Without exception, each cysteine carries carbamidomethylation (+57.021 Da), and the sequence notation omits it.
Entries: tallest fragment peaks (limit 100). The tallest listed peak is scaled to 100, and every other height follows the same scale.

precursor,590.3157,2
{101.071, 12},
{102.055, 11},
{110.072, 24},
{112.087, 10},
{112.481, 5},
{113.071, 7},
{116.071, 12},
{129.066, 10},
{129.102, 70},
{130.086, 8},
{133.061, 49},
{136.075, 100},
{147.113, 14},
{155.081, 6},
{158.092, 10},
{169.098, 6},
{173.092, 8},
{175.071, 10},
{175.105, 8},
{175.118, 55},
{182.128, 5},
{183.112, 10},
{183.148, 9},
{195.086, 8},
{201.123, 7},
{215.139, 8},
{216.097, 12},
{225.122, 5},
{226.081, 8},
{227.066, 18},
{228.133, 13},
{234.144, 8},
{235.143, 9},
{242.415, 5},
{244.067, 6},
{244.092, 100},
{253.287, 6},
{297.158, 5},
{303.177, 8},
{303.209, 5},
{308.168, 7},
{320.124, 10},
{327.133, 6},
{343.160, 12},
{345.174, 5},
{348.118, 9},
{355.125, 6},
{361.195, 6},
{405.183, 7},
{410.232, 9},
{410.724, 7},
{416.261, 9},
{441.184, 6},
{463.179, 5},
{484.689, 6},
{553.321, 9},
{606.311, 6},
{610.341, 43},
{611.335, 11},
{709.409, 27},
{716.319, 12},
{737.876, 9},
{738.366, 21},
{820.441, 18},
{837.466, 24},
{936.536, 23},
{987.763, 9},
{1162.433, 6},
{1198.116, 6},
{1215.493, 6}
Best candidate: DQVQVGHLQR
Confidence: high, 99%
Mods: none; Mass error: +1.0 ppm; Bonds covered: 8 of 9; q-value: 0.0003; Protein: Xin actin-binding repeat-containing protein 1 (Xirp1, O70373); Protein positions: 395-404
Peaks accounted for:
* 101.071 = imm Q
* 110.072 = imm H
* 112.087 = imm R-NH3
* 158.092 = y1-NH3
* 175.118 = y1
* 195.086 = int. GH
* 216.097 = a2
* 226.081 = b2-H2O
* 227.066 = b2-NH3
* 228.133 = int. QV
* 244.092 = b2
* 297.158 = y5-NH3(2+)
* 303.177 = y2
* 308.168 = int. GHL
* 343.160 = b3
* 410.724 = y7-NH3(2+)
* 416.261 = y3
* 553.321 = y4
* 610.341 = y5
* 709.409 = y6
* 820.441 = y7-NH3
* 837.466 = y7
* 936.536 = y8

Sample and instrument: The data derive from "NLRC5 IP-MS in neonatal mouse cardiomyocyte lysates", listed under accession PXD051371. This sample is of Mus musculus origin. The protease used was trypsin. Peptides were fragmented with HCD and the spectra were recorded on Q Exactive HF.